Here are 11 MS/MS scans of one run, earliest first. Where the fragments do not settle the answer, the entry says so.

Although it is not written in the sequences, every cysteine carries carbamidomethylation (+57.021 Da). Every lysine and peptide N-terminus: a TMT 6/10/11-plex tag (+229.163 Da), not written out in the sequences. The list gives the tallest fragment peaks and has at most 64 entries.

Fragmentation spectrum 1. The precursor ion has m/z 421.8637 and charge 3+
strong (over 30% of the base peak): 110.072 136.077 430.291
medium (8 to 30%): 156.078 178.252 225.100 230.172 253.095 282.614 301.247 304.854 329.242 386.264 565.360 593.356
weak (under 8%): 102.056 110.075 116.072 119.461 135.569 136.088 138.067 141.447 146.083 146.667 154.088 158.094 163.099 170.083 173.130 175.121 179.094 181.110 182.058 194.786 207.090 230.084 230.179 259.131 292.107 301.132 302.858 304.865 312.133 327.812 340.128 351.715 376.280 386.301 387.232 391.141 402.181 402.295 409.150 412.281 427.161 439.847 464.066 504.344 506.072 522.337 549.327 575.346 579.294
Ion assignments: no assignments
Possible sequences: no peptide assigned
Measured neutral mass: 1262.569 Da

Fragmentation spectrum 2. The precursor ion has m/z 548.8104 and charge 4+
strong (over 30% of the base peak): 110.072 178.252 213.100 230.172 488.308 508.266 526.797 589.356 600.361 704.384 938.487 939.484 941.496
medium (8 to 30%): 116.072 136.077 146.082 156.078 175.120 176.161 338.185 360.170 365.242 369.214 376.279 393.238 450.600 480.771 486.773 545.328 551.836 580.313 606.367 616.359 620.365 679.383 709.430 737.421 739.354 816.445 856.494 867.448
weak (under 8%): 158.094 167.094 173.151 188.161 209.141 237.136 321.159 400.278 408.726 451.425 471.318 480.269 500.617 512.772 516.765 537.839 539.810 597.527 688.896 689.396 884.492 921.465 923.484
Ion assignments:
175.120 → y1 +R
338.185 → y2 +Y
580.313 → y4 +IE
679.383 → y5 +V
816.445 → y6 +H
408.726 → y6^2
616.359 → b4
551.836 → b6^2 +EK
620.365 → b7^2 +H
688.896 → b8^2 +H
158.094 → y1-NH3
321.159 → y2-NH3
110.072 → immonium H
136.077 → immonium Y
230.172 → intact tag
689.396 → b8^2 M+1
Possible sequences:
1. TGLDEKHHHVIEYR [95%]
Calculated mass: 2191.1904 Da; Measured neutral mass: 2191.212 Da; Stretches of unproven order: T1-D4, E5-K6, I11-E12

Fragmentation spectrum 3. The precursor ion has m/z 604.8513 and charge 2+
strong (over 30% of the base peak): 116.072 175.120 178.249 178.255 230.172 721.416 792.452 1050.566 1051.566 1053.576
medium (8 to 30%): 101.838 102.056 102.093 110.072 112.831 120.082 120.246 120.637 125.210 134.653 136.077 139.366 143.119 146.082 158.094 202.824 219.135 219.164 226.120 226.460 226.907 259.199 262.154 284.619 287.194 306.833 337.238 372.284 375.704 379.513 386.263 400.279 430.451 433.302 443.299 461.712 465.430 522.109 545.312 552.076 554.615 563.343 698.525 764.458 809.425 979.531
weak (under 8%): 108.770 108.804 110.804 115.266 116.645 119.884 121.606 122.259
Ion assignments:
175.120 → y1 +R
545.312 → y5
809.425 → y7 +YT
287.194 → b1 +G
400.279 → b2 +I
563.343 → b3 +Y
721.416 → b5 +TG
792.452 → b6 +A
158.094 → y1-NH3
259.199 → a1
372.284 → a2
764.458 → a6
102.056 → immonium E
136.077 → immonium Y
230.172 → intact tag
Possible sequences:
1. GIYTGALER [85%]
Calculated mass: 1207.6764 Da; Measured neutral mass: 1207.688 Da; Stretches of unproven order: L7-E8

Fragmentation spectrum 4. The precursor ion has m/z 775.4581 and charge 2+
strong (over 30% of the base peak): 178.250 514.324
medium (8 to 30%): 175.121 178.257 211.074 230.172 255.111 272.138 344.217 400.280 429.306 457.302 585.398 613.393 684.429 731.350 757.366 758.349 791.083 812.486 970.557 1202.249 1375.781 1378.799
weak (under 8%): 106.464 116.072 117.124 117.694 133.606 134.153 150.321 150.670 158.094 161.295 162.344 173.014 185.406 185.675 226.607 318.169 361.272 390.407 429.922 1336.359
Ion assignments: no assignments
Possible sequences: not identified
Measured neutral mass: 1548.902 Da

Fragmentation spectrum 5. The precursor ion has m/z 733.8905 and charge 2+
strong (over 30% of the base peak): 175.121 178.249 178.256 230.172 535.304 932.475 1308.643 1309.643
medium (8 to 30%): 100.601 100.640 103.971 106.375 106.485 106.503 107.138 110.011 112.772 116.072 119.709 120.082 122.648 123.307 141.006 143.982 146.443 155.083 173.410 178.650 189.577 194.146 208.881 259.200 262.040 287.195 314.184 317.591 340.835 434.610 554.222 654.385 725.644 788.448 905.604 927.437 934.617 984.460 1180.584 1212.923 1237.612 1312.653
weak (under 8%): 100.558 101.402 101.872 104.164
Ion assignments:
175.121 → y1 +R
535.304 → y5
927.437 → y9
984.460 → y10 +G
1180.584 → y12 +PV
287.195 → b1 +G
654.385 → b6
932.475 → b8 +YD
314.184 → y3-NH3
259.200 → a1
120.082 → immonium F
230.172 → intact tag
Possible sequences:
1. GPVGGGYDGFGVR [90%]
Calculated mass: 1465.7517 Da; Measured neutral mass: 1465.766 Da; Stretches of unproven order: P2-V3, Y7-D8, G9-V12

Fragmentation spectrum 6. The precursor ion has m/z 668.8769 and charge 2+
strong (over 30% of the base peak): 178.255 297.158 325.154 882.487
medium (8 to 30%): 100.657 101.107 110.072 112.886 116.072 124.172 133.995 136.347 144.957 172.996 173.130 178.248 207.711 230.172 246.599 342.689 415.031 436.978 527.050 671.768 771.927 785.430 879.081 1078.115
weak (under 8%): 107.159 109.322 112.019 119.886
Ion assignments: no assignments
Possible sequences: no reliable match
Measured neutral mass: 1335.739 Da

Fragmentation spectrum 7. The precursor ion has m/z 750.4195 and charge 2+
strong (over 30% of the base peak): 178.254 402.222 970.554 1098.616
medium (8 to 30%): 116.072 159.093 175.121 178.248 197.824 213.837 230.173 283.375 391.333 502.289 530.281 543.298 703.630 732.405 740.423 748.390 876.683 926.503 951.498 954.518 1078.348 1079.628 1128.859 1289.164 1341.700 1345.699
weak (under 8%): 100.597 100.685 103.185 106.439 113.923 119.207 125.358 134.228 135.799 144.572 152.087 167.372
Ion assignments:
175.121 → y1 +R
970.554 → y8
1098.616 → y9 +Q
402.222 → b2 +GD
530.281 → b3 +Q
740.423 → b5 +PI
926.503 → b6 +W
502.289 → a3
159.093 → immonium W
230.173 → intact tag
Possible sequences:
1. GDQPIWTQVAR [80%]
Measured neutral mass: 1498.824 Da

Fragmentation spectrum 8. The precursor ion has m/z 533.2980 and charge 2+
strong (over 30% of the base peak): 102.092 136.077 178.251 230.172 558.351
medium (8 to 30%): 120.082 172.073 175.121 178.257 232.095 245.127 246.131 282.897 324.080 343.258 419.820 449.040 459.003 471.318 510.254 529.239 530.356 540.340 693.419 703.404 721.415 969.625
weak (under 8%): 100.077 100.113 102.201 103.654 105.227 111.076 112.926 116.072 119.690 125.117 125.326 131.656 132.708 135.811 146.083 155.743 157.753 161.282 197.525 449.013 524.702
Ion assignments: no assignments
Possible sequences: no confident match
Measured neutral mass: 1064.581 Da

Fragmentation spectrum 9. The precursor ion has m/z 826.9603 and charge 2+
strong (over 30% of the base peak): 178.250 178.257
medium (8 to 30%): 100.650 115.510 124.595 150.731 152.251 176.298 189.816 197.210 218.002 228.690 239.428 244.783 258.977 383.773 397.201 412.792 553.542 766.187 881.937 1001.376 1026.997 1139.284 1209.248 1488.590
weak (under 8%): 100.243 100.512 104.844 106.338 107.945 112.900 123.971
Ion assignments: no assignments
Possible sequences: no confident match
Measured neutral mass: 1651.906 Da

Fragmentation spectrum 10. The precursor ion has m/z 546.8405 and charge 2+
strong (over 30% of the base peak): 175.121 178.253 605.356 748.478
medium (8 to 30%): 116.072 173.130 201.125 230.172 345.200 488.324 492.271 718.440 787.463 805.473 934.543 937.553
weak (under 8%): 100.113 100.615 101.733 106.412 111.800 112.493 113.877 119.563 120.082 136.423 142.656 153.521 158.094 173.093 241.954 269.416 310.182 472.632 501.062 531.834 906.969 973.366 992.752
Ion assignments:
175.121 → y1 +R
488.324 → y4 +LSI
748.478 → y6 +FL
345.200 → b1 +D
492.271 → b2 +F
605.356 → b3 +L
718.440 → b4 +L
805.473 → b5 +S
158.094 → y1-NH3
787.463 → b5-H2O
173.130 → int. LS-CO
201.125 → int. LS
120.082 → immonium F
230.172 → intact tag
Possible sequences:
1. DFLLSIR [85%]
Calculated mass: 1091.6542 Da; Measured neutral mass: 1091.666 Da; Stretches of unproven order: none

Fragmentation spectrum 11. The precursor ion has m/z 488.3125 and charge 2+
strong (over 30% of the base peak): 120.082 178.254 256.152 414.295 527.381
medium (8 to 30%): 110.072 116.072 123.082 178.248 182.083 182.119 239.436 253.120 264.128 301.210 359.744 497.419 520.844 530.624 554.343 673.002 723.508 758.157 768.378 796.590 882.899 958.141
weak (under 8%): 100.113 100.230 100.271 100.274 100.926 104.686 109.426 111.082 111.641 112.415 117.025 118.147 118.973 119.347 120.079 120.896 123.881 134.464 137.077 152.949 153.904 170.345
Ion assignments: no assignments
Possible sequences: unassigned
Measured neutral mass: 974.610 Da

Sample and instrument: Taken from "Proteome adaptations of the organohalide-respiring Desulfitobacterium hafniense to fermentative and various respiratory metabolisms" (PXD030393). The sample was prepared from Desulfitobacterium hafniense DCB-2. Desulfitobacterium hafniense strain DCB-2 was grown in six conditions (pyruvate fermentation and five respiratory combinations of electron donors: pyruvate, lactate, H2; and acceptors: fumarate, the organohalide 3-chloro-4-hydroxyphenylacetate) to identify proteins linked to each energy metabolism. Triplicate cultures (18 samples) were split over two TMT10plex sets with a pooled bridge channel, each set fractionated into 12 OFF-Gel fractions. The proteins underwent trypsin digestion. Measured on Orbitrap Fusion Lumos (HCD).